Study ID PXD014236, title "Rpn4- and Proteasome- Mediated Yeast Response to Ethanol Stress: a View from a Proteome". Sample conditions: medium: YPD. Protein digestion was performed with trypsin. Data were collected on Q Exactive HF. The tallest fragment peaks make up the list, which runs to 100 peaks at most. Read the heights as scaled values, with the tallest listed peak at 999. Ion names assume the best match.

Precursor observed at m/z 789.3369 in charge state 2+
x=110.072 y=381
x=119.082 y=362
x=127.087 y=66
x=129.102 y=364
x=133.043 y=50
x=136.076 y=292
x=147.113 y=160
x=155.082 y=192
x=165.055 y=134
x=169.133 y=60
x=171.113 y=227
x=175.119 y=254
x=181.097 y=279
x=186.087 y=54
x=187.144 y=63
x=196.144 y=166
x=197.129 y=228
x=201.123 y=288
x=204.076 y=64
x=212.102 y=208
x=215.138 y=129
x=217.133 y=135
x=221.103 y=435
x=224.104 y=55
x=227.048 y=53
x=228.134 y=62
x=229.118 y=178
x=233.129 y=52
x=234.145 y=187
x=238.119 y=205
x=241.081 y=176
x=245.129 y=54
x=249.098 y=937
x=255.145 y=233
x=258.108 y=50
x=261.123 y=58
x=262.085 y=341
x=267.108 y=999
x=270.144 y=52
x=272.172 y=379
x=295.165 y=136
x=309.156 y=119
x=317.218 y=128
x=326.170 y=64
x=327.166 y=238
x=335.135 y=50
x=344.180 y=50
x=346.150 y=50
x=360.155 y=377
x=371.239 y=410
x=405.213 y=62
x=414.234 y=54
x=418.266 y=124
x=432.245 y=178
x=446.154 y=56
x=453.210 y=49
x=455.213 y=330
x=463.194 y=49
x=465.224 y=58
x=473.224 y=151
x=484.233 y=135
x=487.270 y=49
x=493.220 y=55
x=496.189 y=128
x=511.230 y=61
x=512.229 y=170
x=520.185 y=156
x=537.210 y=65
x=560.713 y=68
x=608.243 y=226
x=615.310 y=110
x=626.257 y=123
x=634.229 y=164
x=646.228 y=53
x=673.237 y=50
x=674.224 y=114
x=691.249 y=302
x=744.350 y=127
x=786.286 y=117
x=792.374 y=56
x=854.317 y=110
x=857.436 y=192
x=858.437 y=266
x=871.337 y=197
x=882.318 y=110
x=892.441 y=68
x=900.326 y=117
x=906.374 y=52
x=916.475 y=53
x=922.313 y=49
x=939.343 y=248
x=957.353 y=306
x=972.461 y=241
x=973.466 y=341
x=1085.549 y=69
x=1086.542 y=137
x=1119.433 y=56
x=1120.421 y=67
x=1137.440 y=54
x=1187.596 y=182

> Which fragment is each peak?
295.165 -> y2, 267.108 -> b2, 511.230 -> b4, 626.257 -> b5, 786.286 -> b6, 900.326 -> b7, 957.353 -> b8, 405.213 -> y3-H2O, 249.098 -> b2-H2O, 346.150 -> b3-H2O, 493.220 -> b4-H2O, 608.243 -> b5-H2O, 882.318 -> b7-H2O, 939.343 -> b8-H2O, 1137.440 -> b10-H2O, 309.156 -> internal PTQ-H2O, 327.166 -> internal PTQ, 360.155 -> internal PFD, 520.185 -> internal PFDC[Carbamidomethyl], 634.229 -> internal PFDC[Carbamidomethyl]N, 691.249 -> internal PFDC[Carbamidomethyl]NG, 110.072 -> imm. H, 133.043 -> imm. C(cam), 136.076 -> imm. Y

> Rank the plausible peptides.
{"EHPFDC[Carbamidomethyl]NGPTQIY": 0.99}

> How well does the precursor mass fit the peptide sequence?
We calculate m/z 789.3381, so the error is -1.5 ppm.